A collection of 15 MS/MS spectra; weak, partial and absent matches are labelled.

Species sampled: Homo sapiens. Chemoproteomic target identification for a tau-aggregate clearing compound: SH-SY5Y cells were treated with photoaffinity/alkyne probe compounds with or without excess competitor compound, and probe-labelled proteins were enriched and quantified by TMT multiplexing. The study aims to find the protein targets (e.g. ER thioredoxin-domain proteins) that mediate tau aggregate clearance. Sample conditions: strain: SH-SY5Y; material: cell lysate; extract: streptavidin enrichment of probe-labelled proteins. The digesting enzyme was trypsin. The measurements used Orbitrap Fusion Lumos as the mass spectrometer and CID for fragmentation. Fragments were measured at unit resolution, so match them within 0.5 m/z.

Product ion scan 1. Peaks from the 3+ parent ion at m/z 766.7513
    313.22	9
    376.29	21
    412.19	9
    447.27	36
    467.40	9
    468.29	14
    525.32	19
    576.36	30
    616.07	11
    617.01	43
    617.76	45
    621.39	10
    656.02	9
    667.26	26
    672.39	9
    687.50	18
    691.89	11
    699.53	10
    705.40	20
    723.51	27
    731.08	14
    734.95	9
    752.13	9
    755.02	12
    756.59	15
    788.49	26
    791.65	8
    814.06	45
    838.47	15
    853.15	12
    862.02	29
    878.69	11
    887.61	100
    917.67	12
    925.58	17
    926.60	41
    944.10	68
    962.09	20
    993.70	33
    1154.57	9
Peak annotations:
y11++ 887.61
y12++ 944.10
y10++ 814.06
b14++ 926.60
y2 447.27
y13++ 993.70
y3 576.36
b13++ 862.02
y4 723.51
b12++ 788.49
y1 376.29
y4-H2O or y14+++ 705.40
b15++ 962.09
b5 525.32
b10++ 687.50
y6 925.58
y5 838.47
y9++ 756.59
b11++ 731.08
b14-H2O++ 917.67
b13-H2O++ 853.15
b3 313.22
b4 412.19
b6 672.39
y8 1154.57
Rank 1: LAQVIFDK[+229.1629]NDSDFEAK[+229.1629] (prob. 99%)

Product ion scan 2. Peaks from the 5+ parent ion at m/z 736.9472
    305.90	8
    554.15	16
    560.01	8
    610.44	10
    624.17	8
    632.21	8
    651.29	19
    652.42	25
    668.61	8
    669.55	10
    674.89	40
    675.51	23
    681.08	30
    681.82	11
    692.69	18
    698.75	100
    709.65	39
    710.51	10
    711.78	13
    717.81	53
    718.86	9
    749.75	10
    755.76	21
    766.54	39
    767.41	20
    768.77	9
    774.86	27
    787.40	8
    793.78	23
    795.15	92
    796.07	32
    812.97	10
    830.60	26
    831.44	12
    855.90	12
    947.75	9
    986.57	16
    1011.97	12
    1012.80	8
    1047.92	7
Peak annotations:
b23+++ 698.75
y14++ 795.15
b24+++ 717.81
b22+++ 674.89
y13++ or y26-H2O+++ 766.54
y11++ or y23-H2O+++ 709.65
y10++ 681.08
y15++ 830.60
y9++ or y20-H2O+++ 652.42
b21+++ 651.29
b22++ 1011.97
y3 610.44
b20++ or b32+++ 947.75
b20+++ 632.21
y3++ 305.90
Rank 1: LK[+229.1629]TDNAGDQHGGGGGGGGGAGAAGGGGGGENYDDPHK[+229.1629] (prob. 90%)

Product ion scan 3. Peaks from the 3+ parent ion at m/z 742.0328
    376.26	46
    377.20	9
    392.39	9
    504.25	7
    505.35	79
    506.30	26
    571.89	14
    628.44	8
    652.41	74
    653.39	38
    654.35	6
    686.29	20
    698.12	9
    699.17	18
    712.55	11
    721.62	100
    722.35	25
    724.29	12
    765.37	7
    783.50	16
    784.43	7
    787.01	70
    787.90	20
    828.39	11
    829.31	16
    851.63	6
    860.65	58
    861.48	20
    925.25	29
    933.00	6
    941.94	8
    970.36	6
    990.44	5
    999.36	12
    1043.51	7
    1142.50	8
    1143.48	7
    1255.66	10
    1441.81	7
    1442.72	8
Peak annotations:
b13++ 721.62
y2 505.35
y3 652.41
b14++ 787.01
b15++ 860.65
y1 376.26
y3 M+1 653.39
b16++ 925.25
y2 M+1 506.30
b12++ 686.29
y10++ 699.17
y4 783.50
b10++ 571.89
y15++ 999.36
b7 828.39
b13-H2O++ 712.55
b11 1255.66
y4++ 392.39
y1 M+1 377.20
b10 1142.50
b11++ 628.44
y14++ 941.94
b13 M+1 1442.72
y4 M+1 784.43
b13 1441.81
y4-H2O 765.37
b9 1043.51
b10 M+1 1143.48
b15-H2O++ 851.63
Rank 1: NLDPEQMSQVLDAMFEK[+229.1629] (prob. 99%)

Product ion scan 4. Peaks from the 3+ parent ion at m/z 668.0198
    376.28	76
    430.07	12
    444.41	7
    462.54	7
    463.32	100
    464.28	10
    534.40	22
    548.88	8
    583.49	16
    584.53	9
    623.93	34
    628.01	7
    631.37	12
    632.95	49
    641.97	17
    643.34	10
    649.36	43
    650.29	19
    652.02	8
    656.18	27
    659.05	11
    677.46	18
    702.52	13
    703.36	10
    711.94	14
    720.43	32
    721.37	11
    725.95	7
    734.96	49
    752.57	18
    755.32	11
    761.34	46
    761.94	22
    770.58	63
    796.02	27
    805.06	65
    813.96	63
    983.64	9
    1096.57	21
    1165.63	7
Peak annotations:
y2 463.32
y1 376.28
b16-H2O++ 805.06
b15++ 770.58
b16++ 813.96
b14++ 734.96
b12-H2O++ 632.95
b15-H2O++ 761.34
y4 649.36
y5 720.43
y3 534.40
b10 1096.57
y4 M+1 650.29
b13++ 677.46
b12++ 641.97
b11-H2O++ 583.49
y4-H2O 631.37
y5 M+1 721.37
y2 M+1 464.28
b10++ 548.88
b11-H2O 1165.63
b14-H2O++ 725.95
Rank 1: LAWVSHDSTVSVADASK[+229.1629] (prob. 90%)

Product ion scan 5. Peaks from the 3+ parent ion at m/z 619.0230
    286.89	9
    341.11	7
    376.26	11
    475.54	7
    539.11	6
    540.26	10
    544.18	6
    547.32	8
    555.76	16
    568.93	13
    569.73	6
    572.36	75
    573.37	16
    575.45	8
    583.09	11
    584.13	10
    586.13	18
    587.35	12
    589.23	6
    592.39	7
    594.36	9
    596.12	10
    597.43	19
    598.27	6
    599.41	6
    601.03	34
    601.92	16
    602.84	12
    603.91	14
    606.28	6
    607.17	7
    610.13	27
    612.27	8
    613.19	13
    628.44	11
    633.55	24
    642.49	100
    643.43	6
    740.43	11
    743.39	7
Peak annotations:
b10++ 642.49
y3 572.36
b10-H2O++ 633.55
y3 M+1 573.37
b9++ 568.93
p-H2O+++ 613.19
b12++ or y12-H2O++ 740.43
y1 376.26
y9++ 583.09
b8++ 540.26
y3++ 286.89
y8++ 547.32
y2 475.54
Rank 1: K[+229.1629]FGEAIGM[+15.9949]GFPVK[+229.1629] (prob. 55%); [+229.1629]-KFGEAIGM[+15.9949]GFPVK[+229.1629] (prob. 25%)
The peaks do not settle the modification site.

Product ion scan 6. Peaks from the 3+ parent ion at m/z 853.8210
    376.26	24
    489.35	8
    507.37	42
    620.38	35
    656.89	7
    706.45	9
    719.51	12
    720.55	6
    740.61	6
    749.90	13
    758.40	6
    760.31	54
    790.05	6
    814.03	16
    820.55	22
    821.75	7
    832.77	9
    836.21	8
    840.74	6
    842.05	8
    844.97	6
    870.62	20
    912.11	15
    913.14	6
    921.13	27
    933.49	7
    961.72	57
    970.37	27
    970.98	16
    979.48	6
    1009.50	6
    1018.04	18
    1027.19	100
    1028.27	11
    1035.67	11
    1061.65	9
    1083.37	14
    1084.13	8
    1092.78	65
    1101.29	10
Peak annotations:
b19++ 1027.19
b20++ 1092.78
b18-H2O++ 961.72
y2 507.37
y3 620.38
b18++ 970.37
b17++ 921.13
y1 376.26
y5 820.55
b16++ 870.62
b19-H2O++ 1018.04
b15++ 814.03
b17-H2O++ 912.11
b13++ 749.90
y4 719.51
b12++ 706.45
y8 1061.65
y2-H2O 489.35
b11++ 656.89
y5 M+1 821.75
y6 933.49
b8-H2O 1009.50
y4 M+1 720.55
Rank 1: K[+229.1629]GEPVSAEDLGVSGALTVLMK[+229.1629] (prob. 75%); [+229.1629]-KGEPVSAEDLGVSGALTVLMK[+229.1629] (prob. 20%)
The peaks do not settle the modification site.

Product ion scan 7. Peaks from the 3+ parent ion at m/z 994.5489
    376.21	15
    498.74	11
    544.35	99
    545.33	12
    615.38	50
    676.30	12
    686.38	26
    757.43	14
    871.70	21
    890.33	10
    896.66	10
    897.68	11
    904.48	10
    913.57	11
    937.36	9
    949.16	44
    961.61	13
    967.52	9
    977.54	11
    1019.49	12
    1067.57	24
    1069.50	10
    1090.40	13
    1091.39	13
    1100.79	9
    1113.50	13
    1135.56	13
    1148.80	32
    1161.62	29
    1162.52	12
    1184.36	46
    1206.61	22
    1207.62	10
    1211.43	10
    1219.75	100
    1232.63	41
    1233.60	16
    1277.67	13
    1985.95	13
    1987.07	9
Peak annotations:
b28++ 1219.75
y3 544.35
y4 615.38
y25++ or b27++ 1184.36
b21-H2O++ 949.16
b13 or y26++ 1232.63
b26++ 1148.80
b12 1161.62
y5 686.38
y10 1067.57
y1 376.21
y6 757.43
b25++ 1113.50
b22 1985.95
b11 1090.40
b10 1019.49
y3 M+1 545.33
b12 M+1 1162.52
y9++ 498.74
b20-H2O++ 913.57
b22 M+1 1987.07
Rank 1: AFLADPSAFVAAAPVAAATTAAPAAAAAPAK[+229.1629] (prob. 90%)

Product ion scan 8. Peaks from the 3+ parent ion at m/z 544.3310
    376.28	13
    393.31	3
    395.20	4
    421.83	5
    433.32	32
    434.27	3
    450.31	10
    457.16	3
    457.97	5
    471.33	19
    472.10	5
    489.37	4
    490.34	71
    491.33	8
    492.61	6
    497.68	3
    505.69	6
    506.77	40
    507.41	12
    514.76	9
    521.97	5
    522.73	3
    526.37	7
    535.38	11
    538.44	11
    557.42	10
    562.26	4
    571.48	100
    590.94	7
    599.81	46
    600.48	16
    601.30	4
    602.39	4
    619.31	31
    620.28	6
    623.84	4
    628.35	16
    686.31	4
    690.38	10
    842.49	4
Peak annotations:
b8++ 571.48
y3 490.34
b9++ 599.81
b7++ or y10+++ 506.77
y2 433.32
y4 619.31
b2 or b6++ 471.33
b3 600.48
b10++ 628.35
y1 376.28
p-H2O+++ 538.44
y5 690.38
y3 M+1 491.33
y4 M+1 620.28
b5++ 421.83
b5 842.49
y6++ 395.20
y2 M+1 434.27
Rank 1: LK[+229.1629]ELEVAEGGK[+229.1629] (prob. 99%)

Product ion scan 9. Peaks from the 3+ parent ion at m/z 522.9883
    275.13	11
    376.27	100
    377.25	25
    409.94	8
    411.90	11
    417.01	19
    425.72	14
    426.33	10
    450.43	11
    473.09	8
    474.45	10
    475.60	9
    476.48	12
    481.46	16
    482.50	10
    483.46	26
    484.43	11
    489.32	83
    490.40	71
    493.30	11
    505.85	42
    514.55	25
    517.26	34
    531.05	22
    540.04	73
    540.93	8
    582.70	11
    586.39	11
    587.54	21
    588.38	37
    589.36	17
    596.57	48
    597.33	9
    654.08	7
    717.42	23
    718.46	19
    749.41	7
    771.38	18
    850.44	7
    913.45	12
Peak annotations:
y1 376.27
y2 489.32
b7++ 540.04
b8++ 596.57
y3 588.38
p-H2O+++ 517.26
y1 M+1 377.25
y4 717.42
b8-H2O++ 587.54
y3 M+1 589.36
b6-H2O++ 481.46
b5++ 425.72
b3 586.39
y5++ 409.94
b4 749.41
b5 850.44
Rank 1: IDK[+229.1629]YTEVLK[+229.1629] (prob. 99%)

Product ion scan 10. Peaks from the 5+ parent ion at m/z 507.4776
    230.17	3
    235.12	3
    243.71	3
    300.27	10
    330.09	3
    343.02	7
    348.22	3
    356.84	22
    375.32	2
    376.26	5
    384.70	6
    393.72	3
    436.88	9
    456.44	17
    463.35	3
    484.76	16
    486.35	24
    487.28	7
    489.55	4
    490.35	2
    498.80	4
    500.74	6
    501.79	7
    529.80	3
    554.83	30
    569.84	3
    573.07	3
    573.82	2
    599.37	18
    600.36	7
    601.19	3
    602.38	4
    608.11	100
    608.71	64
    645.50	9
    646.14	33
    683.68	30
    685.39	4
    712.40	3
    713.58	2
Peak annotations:
y14+++ 608.11
y15+++ 646.14
y13+++ 554.83
y16+++ 683.68
b2 486.35
b4++ 356.84
b3 599.37
b6-H2O++ 456.44
b3++ 300.27
b5++ 436.88
b3 M+1 600.36
b2 M+1 487.28
b4 712.40
Rank 1: K[+229.1629]QLLC[+57.0215]GAAIGTHEDDK[+229.1629]YR (prob. 85%)

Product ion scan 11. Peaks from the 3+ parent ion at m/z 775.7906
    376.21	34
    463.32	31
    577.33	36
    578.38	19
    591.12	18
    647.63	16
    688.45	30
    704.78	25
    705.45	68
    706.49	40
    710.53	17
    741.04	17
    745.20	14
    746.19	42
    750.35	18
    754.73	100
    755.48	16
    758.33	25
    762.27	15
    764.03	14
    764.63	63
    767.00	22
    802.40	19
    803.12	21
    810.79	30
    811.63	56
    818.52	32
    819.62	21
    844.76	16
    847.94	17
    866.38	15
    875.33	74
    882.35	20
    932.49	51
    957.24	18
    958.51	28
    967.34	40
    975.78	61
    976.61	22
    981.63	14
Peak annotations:
b11++ 754.73
b13++ 875.33
y4 705.45
b15++ 975.78
b14++ 932.49
y4 M+1 706.49
y3 577.33
y1 376.21
y5 818.52
y2 463.32
b10++ 704.78
y5 M+1 819.62
b9++ 647.63
Rank 1: K[+229.1629]LTFLYLANDVIQNSK[+229.1629] (prob. 85%)

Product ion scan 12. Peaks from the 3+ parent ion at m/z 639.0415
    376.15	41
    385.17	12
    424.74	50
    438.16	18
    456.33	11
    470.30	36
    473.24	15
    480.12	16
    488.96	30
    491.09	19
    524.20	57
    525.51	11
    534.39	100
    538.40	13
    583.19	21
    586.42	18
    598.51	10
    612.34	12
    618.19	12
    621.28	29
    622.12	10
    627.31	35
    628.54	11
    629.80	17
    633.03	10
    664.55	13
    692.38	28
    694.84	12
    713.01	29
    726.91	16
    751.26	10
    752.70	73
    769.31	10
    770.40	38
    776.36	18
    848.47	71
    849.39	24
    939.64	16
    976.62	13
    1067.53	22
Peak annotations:
b7++ 534.39
y5 848.47
y5++ 424.74
y1 376.15
b11++ 770.40
b6++ 470.30
y8++ 627.31
y6++ 488.96
b10++ 713.01
y3-NH3 621.28
y5 M+1 849.39
b7 1067.53
y2 491.09
b5 776.36
y2-H2O 473.24
y6 976.62
y4 751.26
p-H2O+++ 633.03
y3-NH3 M+1 622.12
Rank 1: K[+229.1629]YAALYQPLFDK[+229.1629] (prob. 60%); [+229.1629]-KYAALYQPLFDK[+229.1629] (prob. 30%)
The peaks do not settle the modification site.

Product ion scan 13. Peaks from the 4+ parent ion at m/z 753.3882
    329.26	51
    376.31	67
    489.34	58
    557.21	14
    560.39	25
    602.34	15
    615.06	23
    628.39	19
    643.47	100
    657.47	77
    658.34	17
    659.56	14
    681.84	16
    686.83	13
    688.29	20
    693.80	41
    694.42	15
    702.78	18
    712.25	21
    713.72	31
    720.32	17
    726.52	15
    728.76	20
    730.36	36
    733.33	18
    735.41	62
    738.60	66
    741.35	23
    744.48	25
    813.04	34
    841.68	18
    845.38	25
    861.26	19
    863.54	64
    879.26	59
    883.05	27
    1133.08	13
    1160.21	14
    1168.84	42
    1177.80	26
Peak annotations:
y11++ 643.47
y4 657.47
y1 376.31
b13-H2O++ 738.60
b15++ 863.54
y2 489.34
y4++ 329.26
b22-H2O++ 1168.84
y12++ 693.80
b6 730.36
b14++ 813.04
b16-H2O++ 883.05
b22++ 1177.80
y15++ 845.38
y3 560.39
y10++ 615.06
y4 M+1 658.34
b5 602.34
Rank 1: IVEFLQSFDEITAMTGDGVNDAPALK[+229.1629] (prob. 90%)

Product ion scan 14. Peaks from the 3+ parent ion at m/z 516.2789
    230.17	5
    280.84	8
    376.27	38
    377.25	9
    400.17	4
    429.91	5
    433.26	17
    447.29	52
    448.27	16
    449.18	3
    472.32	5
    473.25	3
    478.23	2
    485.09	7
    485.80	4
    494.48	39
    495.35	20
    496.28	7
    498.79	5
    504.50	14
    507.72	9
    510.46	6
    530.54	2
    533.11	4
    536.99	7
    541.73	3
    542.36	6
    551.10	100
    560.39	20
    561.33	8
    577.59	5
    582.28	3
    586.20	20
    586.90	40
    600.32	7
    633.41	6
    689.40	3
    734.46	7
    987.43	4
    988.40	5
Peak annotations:
b9++ 551.10
y2 447.29
b8++ 494.48
y1 376.27
b10++ 586.20
y3 560.39
y2 M+1 448.27
y1 M+1 377.25
y3++ 280.84
y3 M+1 561.33
p-H2O+++ 510.46
b7++ 429.91
b8 987.43
y4 689.40
Rank 1: FHHTFSTEIAK[+229.1629] (prob. 75%)

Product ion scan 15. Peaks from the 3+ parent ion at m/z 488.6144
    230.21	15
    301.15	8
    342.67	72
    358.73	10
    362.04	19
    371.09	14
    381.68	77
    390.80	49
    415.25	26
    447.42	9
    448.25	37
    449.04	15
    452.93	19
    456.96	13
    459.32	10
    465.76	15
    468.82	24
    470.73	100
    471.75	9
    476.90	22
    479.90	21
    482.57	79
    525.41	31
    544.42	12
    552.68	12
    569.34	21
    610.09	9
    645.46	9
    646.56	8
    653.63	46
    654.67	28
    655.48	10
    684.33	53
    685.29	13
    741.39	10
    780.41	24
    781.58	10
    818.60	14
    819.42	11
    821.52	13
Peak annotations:
p-H2O+++ 482.57
b7-H2O++ 381.68
y8++ 342.67
y8 684.33
b7++ 390.80
y11++ 448.25
y13++ 525.41
b2 415.25
b7 780.41
y12++ 476.90
b4 569.34
y9++ 371.09
y8 M+1 685.29
y9 741.39
b7 M+1 781.58
b14++ 645.46
b13++ 610.09
Rank 1: K[+229.1629]GPGPGGPGGAGVAR (prob. 90%)